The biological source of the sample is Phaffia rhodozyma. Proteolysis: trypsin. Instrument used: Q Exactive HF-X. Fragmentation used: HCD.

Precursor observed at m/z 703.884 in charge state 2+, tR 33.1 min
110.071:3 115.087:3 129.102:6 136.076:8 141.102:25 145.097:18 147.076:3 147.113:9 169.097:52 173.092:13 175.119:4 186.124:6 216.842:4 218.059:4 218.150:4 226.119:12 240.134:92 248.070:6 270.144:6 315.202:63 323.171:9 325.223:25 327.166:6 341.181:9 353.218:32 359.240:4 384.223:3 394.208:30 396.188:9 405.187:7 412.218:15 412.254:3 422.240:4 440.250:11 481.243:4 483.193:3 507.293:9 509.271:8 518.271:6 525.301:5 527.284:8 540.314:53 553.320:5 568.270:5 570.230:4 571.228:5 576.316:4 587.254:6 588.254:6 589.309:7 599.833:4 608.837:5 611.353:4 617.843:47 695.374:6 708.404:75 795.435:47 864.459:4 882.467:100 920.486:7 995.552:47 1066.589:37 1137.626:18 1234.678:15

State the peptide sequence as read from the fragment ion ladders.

Precursor record: m/z 703.884 | charge 2+ | neutral mass 1405.753 Da.

The y series is read from the C-terminus and starts from water plus a proton (19.018):
y1 147.113: +128.095 = K
y2 218.150: +71.037 = A
y3 315.202: +97.052 = P
y5 540.314: +225.112 = tentatively P + Q, order unknown
y6 611.353: +71.039 = A
y7 708.404: +97.051 = P
y8 795.435: +87.031 = S
y9 882.467: +87.032 = S
y10 995.552: +113.085 = L/I
y11 1066.589: +71.037 = A
y12 1137.626: +71.037 = A
y13 1234.678: +97.052 = P
From the final y ion to the whole peptide (MH+): 172.08 = tentatively A + T, order unknown

Reading the b ions from the N-terminus, with a proton (1.007) as the start:
b2 173.092: +172.085 = tentatively A + T, order unknown
b3 270.144: +97.052 = P
b4 341.181: +71.037 = A
b5 412.218: +71.037 = A
b6 525.301: +113.083 = L/I

Sequence with mass gaps: [172.085 Da]PAALSSPA[225.112 Da]PAK. Each L may be isoleucine.

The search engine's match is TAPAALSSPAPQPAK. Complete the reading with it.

Gap 172.085 -> TA (172.085)
Gap 225.112 -> PQ (225.111)
Peptide mass: 1405.757 Da (calculated).

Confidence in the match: 0.99
Peak labels: {"y9": 882.47, "internal APA": 240.13, "y7": 708.40, "y3": 315.20, "y5": 540.31, "internal AP": 169.10, "y13 2+": 617.84, "y8": 795.44, "y10": 995.55, "y11": 1066.59, "internal PAAL": 353.22, "b5-H2O": 394.21, "internal AP-CO": 141.10, "a2": 145.10, "y12": 1137.63, "y13": 1234.68, "b5": 412.22, "b2": 173.09, "internal PQ": 226.12, "internal PAALS": 440.25, "y1": 147.11, "b4": 341.18, "b6-H2O": 507.29, "b4-H2O": 323.17, "internal PAALSS": 527.28, "b3": 270.14, "y1-H2O": 129.10, "parent-NH3 2+": 695.37, "b6": 525.30, "y13-H2O 2+": 608.84, "y6": 611.35, "y9-H2O": 864.46, "y2": 218.15, "a5": 384.22}